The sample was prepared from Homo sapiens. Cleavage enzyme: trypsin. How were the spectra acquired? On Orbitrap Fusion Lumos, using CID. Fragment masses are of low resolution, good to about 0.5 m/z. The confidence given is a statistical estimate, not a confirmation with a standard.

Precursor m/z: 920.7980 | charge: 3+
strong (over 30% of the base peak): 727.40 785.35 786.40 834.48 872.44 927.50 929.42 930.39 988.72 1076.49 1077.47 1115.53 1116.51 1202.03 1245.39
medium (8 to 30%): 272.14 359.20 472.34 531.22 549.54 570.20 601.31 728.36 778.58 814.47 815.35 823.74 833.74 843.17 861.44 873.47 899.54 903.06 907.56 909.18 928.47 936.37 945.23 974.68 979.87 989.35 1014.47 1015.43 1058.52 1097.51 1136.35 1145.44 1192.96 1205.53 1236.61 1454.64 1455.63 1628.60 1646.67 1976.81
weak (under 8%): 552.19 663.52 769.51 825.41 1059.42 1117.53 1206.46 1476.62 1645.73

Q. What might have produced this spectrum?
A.
1. [TMT6plex]-EGDPVSLSTPLETEFGSPSELSPR [high, 99%]

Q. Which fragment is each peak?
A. 272.14 y2; 359.20 y3 or b1; 472.34 y4; 531.22 b3; 601.31 y5; 663.52 b11++; 727.40 b5; 728.36 b5 iso1; 769.51 b13-H2O++; 778.58 b13++; 785.35 y7; 786.40 y7 iso1; 814.47 b6; 815.35 b6 iso1; 823.74 y15++; 843.17 b14++; 872.44 y8; 873.47 y8 iso1; 899.54 a7; 907.56 b15-H2O++; 927.50 b7; 928.47 b7 iso1; 929.42 y9; 945.23 b16++; 988.72 b17++; 1014.47 b8; 1015.43 b8 iso1; 1076.49 y10; 1097.51 b9-H2O; 1115.53 b9 or y21++; 1145.44 b20++; 1202.03 y23++ or b21++; 1205.53 y11; 1206.46 y11 iso1; 1245.39 b22++; 1454.64 b12; 1455.63 b12 iso1; 1645.73 y15

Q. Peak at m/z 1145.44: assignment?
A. You are looking at b20++ at m/z 1145.44, which corresponds to the first 20 residues (EGDPVSLSTPLETEFGSPSE), charge 2+.

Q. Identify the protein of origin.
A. Telomerase Cajal body protein 1 (WRAP53, Q9BUR4), residues 69 to 92.

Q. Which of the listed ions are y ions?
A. y2, y4, y5, y7, y8, y9, y10, y11 and y15.

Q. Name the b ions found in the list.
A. b3, b5, b6, b7, b8, b11, b12, b13, b14, b16, b17, b20 and b22.